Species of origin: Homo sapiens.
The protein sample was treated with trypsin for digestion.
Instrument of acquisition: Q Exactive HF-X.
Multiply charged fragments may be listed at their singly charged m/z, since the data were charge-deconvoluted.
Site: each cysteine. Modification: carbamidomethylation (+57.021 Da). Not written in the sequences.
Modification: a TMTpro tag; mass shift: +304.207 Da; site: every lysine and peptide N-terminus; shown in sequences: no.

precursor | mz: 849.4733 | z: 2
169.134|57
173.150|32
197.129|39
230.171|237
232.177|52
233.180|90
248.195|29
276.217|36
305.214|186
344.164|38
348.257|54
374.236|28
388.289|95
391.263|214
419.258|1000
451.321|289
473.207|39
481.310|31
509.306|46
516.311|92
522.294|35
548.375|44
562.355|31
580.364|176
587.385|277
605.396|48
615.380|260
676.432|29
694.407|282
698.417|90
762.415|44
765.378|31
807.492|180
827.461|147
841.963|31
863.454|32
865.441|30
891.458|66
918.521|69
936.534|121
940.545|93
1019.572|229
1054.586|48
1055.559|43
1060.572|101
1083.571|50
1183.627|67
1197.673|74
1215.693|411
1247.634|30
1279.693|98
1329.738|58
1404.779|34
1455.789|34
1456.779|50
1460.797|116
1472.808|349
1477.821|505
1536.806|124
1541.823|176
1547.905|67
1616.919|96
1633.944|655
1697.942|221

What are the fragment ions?
451.32: y1+ +K
580.36: y2+ +E
694.41: y3+ +N
807.49: y4+ +L
936.53: y5+ +E
1083.57: y6+ +M[+15.9949]
1279.69: y8+ +PV
419.26: b1+ +N
516.31: b2+ +P
615.38: b3+ +V
762.42: b4+ +M[+15.9949]
891.46: b5+ +E
1247.63: b8+ +LNE
562.36: y2-H2O+
918.52: y5-H2O+
1019.57: y6-CH4SO+
1215.69: y8-CH4SO+
698.42: b4-CH4SO+
827.46: b5-CH4SO+
940.55: b6-CH4SO+
1054.59: b7-CH4SO+
1183.63: b8-CH4SO+
391.26: a1+
587.39: a3+
1697.94: prec+
344.16: internal PVM[+15.9949]
473.21: internal PVM[+15.9949]E
305.21: intact tag

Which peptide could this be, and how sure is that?
NPVM[+15.9949]ELNEK - 99%

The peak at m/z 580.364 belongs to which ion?
The ion y2+ gives the peak at m/z 580.364; it corresponds to the last 2 residues (EK), charge 1+.

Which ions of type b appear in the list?
b1, b2, b3, b4, b5 and b8.

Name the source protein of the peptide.
Spermatid perinuclear RNA-binding protein (STRBP, Q96SI9), residues 513 to 521 (shared; other genes: 1).